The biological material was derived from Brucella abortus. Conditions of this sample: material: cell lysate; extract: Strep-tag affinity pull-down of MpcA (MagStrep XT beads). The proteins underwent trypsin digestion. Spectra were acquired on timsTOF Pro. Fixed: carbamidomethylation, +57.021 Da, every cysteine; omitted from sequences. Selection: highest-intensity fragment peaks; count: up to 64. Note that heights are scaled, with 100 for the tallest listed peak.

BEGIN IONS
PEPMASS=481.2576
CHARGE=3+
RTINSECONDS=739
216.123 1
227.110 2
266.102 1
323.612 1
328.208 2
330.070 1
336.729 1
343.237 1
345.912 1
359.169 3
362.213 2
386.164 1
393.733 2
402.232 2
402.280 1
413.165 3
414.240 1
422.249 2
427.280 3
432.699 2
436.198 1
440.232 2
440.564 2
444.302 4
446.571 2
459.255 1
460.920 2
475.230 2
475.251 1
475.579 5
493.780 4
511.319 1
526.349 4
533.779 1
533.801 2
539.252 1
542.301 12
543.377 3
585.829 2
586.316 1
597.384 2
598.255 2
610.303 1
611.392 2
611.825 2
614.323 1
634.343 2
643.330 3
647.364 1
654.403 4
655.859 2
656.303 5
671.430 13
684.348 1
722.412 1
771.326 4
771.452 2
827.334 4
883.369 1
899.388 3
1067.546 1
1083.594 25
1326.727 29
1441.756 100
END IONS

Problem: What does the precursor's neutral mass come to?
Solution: The value is 1440.751 Da, the product of (m/z − 1.00728) and 3.

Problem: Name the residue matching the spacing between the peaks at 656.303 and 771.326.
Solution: The step is 115.023; aspartate (D) has residue mass 115.027 and matches it.

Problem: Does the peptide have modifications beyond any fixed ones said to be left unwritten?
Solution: None.

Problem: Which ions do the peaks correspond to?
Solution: {"y3 +IRR": 444.302, "y4 +V": 543.377, "y6 +GA": 671.430, "y7++ +D": 393.733, "y9++ +AE": 493.780, "y10 +P": 1083.594, "y10++": 542.301, "y12 +SR": 1326.727, "b3 +DSR": 359.169, "b6 +PAE": 656.303, "b7 +D": 771.326, "b7++": 386.164, "b9 +GA": 899.388, "y3-NH3": 427.280, "y4-NH3": 526.349, "y5-NH3": 597.384, "y6-NH3": 654.403, "y10-NH3++": 533.779, "parent-H2O+++": 475.251, "parent-NH3+++": 475.579, "parent": 1441.756, "internal PAED": 413.165}

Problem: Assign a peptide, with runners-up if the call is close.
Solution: DSRPAEDGAVIRR
Reliability: high, 99%

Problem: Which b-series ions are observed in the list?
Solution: b3, b6, b7 and b9.